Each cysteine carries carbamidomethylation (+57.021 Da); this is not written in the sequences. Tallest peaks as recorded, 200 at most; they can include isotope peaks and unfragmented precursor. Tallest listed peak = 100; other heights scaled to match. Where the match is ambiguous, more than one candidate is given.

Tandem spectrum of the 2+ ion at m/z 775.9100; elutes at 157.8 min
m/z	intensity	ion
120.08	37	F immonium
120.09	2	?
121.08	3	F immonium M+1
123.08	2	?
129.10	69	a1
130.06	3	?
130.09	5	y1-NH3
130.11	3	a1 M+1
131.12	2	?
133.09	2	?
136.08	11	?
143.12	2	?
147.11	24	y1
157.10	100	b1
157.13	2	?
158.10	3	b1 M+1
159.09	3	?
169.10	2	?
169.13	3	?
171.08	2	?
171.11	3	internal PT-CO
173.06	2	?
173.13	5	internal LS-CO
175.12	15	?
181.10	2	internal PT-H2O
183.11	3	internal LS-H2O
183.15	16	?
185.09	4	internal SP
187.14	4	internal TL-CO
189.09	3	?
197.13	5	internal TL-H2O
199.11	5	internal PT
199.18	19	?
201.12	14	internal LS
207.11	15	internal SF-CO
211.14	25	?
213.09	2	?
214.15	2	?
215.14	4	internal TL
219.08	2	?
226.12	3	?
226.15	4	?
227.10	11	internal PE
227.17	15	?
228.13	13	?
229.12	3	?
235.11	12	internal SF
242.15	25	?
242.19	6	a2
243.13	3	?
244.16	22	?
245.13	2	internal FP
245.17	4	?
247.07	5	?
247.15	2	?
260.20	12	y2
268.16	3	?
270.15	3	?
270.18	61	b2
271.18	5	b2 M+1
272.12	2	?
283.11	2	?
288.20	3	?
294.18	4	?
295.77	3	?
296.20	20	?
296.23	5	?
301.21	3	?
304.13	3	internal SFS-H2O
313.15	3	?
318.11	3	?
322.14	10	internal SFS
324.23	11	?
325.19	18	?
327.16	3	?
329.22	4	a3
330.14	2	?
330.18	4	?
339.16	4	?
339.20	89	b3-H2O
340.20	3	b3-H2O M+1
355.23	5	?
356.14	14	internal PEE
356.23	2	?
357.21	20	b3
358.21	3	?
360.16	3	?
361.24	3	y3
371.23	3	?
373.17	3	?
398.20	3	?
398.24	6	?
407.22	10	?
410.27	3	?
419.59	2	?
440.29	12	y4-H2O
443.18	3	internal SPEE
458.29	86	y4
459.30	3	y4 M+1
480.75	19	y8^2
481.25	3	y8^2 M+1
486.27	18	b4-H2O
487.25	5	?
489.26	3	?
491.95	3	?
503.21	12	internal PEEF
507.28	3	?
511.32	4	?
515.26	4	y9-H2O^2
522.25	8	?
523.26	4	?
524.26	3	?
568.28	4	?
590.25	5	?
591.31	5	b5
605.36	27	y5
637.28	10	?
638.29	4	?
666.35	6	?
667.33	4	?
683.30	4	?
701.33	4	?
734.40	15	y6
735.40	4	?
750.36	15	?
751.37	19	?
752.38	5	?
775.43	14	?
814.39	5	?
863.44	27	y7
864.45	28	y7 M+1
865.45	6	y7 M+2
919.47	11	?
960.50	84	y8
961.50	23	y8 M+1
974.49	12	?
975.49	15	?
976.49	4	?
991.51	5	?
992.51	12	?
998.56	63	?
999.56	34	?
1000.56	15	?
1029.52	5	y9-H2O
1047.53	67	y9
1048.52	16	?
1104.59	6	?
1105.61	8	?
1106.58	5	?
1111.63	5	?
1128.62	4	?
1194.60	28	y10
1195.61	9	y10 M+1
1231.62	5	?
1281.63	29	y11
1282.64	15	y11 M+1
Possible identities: {"(carb)-LLSFSPEEFPTLK": "fairly high, 90%"}
PTMs: carbamylation on the N-terminus
Formula: C73H111N15O22
Intensity explained: 60%
Backbone bonds with an ion: 12 of 12
Observed mass: 1549.805 Da
Residues the ladder does not order: none

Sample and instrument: The sample comes from Homo sapiens. The sample: run type: fraction series; strain: HEK293; material: cells; dose: 1 mg peptide; fraction: 01. Cleaved with trypsin. Fragmentation mode: HCD.